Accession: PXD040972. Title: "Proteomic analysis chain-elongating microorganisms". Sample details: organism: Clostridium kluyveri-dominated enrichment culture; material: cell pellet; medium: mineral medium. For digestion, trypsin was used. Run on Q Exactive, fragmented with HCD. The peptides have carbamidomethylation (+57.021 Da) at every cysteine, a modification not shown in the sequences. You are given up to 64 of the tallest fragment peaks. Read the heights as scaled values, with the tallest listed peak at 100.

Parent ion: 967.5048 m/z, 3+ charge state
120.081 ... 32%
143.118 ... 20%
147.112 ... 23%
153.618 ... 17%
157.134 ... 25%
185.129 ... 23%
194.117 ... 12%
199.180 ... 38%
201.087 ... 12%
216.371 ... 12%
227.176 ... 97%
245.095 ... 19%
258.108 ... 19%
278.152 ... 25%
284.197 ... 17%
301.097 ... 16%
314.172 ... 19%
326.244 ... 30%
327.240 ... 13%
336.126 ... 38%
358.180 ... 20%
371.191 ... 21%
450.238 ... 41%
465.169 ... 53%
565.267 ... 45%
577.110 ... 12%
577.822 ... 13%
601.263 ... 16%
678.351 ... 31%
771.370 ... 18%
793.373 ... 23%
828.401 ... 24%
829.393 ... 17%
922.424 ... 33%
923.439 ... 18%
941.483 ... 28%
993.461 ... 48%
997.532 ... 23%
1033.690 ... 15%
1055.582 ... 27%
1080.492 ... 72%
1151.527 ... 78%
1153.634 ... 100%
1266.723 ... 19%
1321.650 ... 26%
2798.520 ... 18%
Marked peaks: 147.11 -> y1 | 278.15 -> y2 | 450.24 -> y4 | 565.27 -> y5 | 678.35 -> y6 | 793.37 -> y7 | 922.42 -> y8 | 993.46 -> y9 | 1080.49 -> y10 | 1151.53 -> y11 | 1321.65 -> y13 | 227.18 -> b2 | 326.24 -> b3 | 997.53 -> b9 | 1153.63 -> b11 | 1266.72 -> b12 | 199.18 -> a2 | 157.13 -> int LA-CO | 185.13 -> int LA | 201.09 -> int EA | 245.10 -> int PM(ox) | 258.11 -> int AEG | 284.20 -> int GIL | 314.17 -> int LAE | 358.18 -> int PM(ox)I | 371.19 -> int LAEG | 601.26 -> int PM(ox)INE
Likeliest peptide: ILVPM(ox)INEAVGILAEGIASAEDIDTAMK
Match confidence: 99%
PTMs: oxidation on M5
Mass error: +0.1 ppm
Explained intensity: 70%
Cleavages seen: 16 of 27
Observed mass: 2899.493 Da
Order not fixed by the main ion series: P4-A9, V10-G11, L13-E15, G16-I17, T25-A26